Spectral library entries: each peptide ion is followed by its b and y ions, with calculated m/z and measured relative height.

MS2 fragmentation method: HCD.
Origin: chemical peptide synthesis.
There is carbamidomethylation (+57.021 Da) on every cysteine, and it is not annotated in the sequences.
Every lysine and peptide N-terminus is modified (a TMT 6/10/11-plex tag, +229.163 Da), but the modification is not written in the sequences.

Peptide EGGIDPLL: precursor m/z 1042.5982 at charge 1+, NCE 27
	342.239: 2 [y(3)]
	359.213: 5 [b(1)]
	416.234: 2 [b(2)]
	473.256: 2 [b(3)]
	586.340: 9 [b(4)]
	701.367: 100 [b(5)]
	798.419: 2 [b(6)]
	911.504: 8 [b(7)]

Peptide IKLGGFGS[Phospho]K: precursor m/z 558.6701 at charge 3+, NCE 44
	343.254: 79 [b(1)]
	350.760: 64 [b(2)^2+]
	376.276: 100 [y(1)]
	407.302: 28 [b(3)^2+]
	435.812: 33 [b(4)^2+]
	537.857: 18 [b(6)^2+]
	566.368: 24 [b(7)^2+]
	700.512: 7 [b(2)]
	870.618: 6 [b(4)]
	927.639: 6 [b(5)]
	1074.708: 6 [b(6)]

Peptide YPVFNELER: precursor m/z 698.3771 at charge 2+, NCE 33
	175.119: 29 [y(1)]
	304.162: 1 [y(2)]
	393.234: 100 [b(1)]
	417.246: 12 [y(3)]
	502.264: 3 [y(8)^2+]
	589.355: 14 [b(3)]
	660.331: 4 [y(5)]
	736.423: 12 [b(4)]
	807.400: 7 [y(6)]
	850.466: 6 [b(5)]
	906.468: 3 [y(7)]
	979.509: 18 [b(6)]
	1003.521: 89 [y(8)]
	1092.593: 5 [b(7)]
	1221.635: 12 [b(8)]

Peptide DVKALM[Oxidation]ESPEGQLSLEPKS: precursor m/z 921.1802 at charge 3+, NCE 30
	280.684: 2 [y(3)^2+]
	345.197: 11 [b(1)]
	401.265: 4 [b(3)^2+]
	436.784: 5 [b(4)^2+]
	444.266: 3 [b(2)]
	463.308: 3 [y(2)]
	493.326: 14 [b(5)^2+]
	560.361: 100 [y(3)]
	566.844: 7 [b(6)^2+]
	631.365: 20 [b(7)^2+]
	674.881: 34 [b(8)^2+]
	689.403: 24 [y(4)]
	707.393: 14 [y(11)^2+]
	723.407: 2 [b(9)^2+]
	750.909: 2 [y(12)^2+]
	787.929: 17 [b(10)^2+]
	801.523: 3 [b(3)]
	802.487: 15 [y(5)]
	816.439: 9 [b(11)^2+]
	872.561: 3 [b(4)]
	880.469: 33 [b(12)^2+]
	889.519: 38 [y(6)]
	937.011: 18 [b(13)^2+]
	980.527: 9 [b(14)^2+]
	981.009: 6 [y(16)^2+]
	985.645: 4 [b(5)]
	1002.603: 14 [y(7)]
	1037.069: 3 [b(15)^2+]
	1101.590: 11 [b(16)^2+]
	1130.662: 2 [y(8)]
	1132.680: 1 [b(6)]
	1187.683: 7 [y(9)]
	1209.172: 1 [y(18)^2+]
	1261.723: 3 [b(7)]
	1316.726: 2 [y(10)]
	1348.755: 5 [b(8)]
	1413.779: 6 [y(11)]
	1500.811: 2 [y(12)]

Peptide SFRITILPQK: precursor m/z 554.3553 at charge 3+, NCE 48
	301.197: 15 [y(3)^2+]
	310.690: 43 [b(3)^2+]
	317.202: 29 [b(1)]
	367.232: 3 [b(4)^2+]
	376.276: 99 [y(1)]
	417.755: 30 [b(5)^2+]
	464.271: 32 [b(2)]
	474.297: 24 [b(6)^2+]
	504.334: 49 [y(2)]
	530.839: 8 [b(7)^2+]
	579.366: 10 [b(8)^2+]
	601.387: 100 [y(3)]
	620.372: 11 [b(3)]
	714.471: 12 [y(4)]
	834.503: 13 [b(5)]
	928.603: 3 [y(6)]
	947.588: 9 [b(6)]
	1060.672: 6 [b(7)]

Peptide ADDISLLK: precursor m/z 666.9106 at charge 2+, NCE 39
	301.207: 17 [b(1)]
	376.276: 52 [y(1)]
	416.234: 34 [b(2)]
	489.360: 27 [y(2)]
	531.261: 100 [b(3)]
	602.444: 14 [y(3)]
	644.345: 21 [b(4)]
	689.476: 30 [y(4)]
	731.377: 35 [b(5)]
	802.560: 24 [y(5)]
	844.461: 26 [b(6)]
	917.587: 14 [y(6)]
	957.545: 16 [b(7)]
	1032.614: 9 [y(7)]

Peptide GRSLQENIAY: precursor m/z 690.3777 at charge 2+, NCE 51
	182.081: 100 [y(1)]
	253.118: 14 [y(2)]
	287.192: 28 [b(1)]
	386.237: 59 [b(5)^2+]
	443.293: 28 [b(2)]
	450.759: 66 [b(6)^2+]
	507.780: 45 [b(7)^2+]
	530.325: 17 [b(3)]
	643.409: 100 [b(4)]
	771.467: 41 [b(5)]
	900.510: 48 [b(6)]
	1014.553: 41 [b(7)]